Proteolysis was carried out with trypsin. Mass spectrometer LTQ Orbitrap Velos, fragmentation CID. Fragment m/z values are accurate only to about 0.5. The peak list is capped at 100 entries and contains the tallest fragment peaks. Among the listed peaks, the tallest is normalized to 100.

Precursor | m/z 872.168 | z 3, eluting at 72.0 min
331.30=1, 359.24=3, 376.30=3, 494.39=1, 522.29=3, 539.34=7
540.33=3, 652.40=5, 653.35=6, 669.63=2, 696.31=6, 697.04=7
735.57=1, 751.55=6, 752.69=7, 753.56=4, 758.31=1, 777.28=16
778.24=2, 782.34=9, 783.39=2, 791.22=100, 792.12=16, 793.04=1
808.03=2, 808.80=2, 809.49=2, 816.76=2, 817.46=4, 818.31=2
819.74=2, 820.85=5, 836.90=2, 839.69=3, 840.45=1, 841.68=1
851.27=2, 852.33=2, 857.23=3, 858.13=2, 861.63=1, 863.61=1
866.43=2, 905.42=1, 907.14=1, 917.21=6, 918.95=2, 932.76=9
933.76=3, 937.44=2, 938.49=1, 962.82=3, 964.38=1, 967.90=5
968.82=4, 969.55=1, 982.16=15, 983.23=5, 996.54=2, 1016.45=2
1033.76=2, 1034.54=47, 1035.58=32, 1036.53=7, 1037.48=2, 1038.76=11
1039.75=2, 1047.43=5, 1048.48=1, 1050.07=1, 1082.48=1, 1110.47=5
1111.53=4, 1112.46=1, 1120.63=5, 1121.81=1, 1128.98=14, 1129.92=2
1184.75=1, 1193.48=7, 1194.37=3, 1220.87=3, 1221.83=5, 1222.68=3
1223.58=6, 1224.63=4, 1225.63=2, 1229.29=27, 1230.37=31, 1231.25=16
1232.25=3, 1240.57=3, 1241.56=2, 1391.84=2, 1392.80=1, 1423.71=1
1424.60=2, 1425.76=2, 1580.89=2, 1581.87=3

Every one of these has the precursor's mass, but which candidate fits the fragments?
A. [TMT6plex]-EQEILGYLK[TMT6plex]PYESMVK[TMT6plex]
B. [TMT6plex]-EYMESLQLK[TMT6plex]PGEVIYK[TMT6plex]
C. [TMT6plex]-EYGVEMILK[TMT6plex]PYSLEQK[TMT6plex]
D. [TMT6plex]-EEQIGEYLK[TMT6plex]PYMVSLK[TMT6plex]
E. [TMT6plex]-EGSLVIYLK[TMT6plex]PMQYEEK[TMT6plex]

Answer: B

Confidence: secure, 99%
Fragment matches: y1 at 376.30, y2 at 539.34, y3 at 652.40, y4 at 751.55, y7 at 1034.54, y8 at 1391.84, y12++ at 917.21, y15++ at 1128.98, b3 at 653.35, b4 at 782.34, b7 at 1110.47, b8 at 1223.58, b9 at 1580.89, b9++ at 791.22, b10++ at 839.69, b12++ at 932.76, b13++ at 982.16, b14++ at 1038.76, y2 M+1 at 540.33, b4 M+1 at 783.39, y7 M+1 at 1035.58, b7 M+1 at 1111.53, b8 M+1 at 1224.63, y8 M+1 at 1392.80